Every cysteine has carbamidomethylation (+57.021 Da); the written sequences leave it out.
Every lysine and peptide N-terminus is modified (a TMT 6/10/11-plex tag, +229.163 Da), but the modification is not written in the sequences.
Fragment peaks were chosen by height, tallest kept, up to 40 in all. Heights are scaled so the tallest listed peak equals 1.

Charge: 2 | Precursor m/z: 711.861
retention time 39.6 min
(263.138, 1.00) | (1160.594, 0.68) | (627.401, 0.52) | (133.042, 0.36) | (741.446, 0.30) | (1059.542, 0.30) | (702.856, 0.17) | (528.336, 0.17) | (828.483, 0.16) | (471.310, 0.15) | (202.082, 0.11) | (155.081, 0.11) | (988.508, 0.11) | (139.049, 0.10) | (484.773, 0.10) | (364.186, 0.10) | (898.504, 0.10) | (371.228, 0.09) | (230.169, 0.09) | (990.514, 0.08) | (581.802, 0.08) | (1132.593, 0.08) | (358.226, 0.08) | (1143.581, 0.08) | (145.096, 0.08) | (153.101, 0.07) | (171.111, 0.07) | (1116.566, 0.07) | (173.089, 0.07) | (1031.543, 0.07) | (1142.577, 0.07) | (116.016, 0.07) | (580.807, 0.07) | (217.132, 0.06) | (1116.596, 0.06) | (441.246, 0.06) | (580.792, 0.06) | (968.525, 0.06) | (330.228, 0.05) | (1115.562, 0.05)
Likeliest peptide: QIGVNSCATPF
Confidence: 99%
Competing matches: nothing close
Modified residues: only the fixed ones; Theoretical neutral mass: 1421.7176 Da; Backbone bonds with an ion: 9 of 10; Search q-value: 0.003; Protein: Uncharacterized protein (HaLaN_25807, A0A6A0A0P1); Precursor neutral mass: 1421.707 Da; Specificity: one end was not made by the enzyme
Peak annotations:
(263.138, 1.00) (y(2)) | (1160.594, 0.68) (b(9)) | (627.401, 0.52) (b(4)) | (133.042, 0.36) (imm(C(cam))) | (741.446, 0.30) (b(5)) | (1059.542, 0.30) (b(8)) | (702.856, 0.17) (parent-H2O^2) | (528.336, 0.17) (b(3)) | (828.483, 0.16) (b(6)) | (471.310, 0.15) (b(2)) | (202.082, 0.11) (internal NS) | (155.081, 0.11) (n/a) | (988.508, 0.11) (b(7)) | (139.049, 0.10) (n/a) | (484.773, 0.10) (n/a) | (364.186, 0.10) (y(3)) | (898.504, 0.10) (n/a) | (371.228, 0.09) (n/a) | (230.169, 0.09) (intact tag) | (990.514, 0.08) (n/a) | (581.802, 0.08) (n/a) | (1132.593, 0.08) (a(9)) | (358.226, 0.08) (b(1)) | (1143.581, 0.08) (b(9)-NH3) | (145.096, 0.08) (n/a) | (153.101, 0.07) (n/a) | (171.111, 0.07) (internal IG) | (1116.566, 0.07) (n/a) | (173.089, 0.07) (n/a) | (1031.543, 0.07) (a(8)) | (1142.577, 0.07) (b(9)-H2O) | (116.016, 0.07) (n/a) | (580.807, 0.07) (n/a) | (217.132, 0.06) (n/a) | (1116.596, 0.06) (n/a) | (441.246, 0.06) (n/a) | (580.792, 0.06) (n/a) | (968.525, 0.06) (n/a) | (330.228, 0.05) (a(1)) | (1115.562, 0.05) (n/a)

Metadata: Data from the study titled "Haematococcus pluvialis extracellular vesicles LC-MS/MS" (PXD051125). Sample details: organism: Haematococcus pluvialis; material: extracellular vesicles from culture medium; treatment: high light (350 µmol/m2/s) and sodium acetate (45 mM) stress; extract: exosome protein extraction kit, tryptic peptides; method: TMT labelling, HPLC fractionation, LC-MS/MS. Digestion enzyme: trypsin.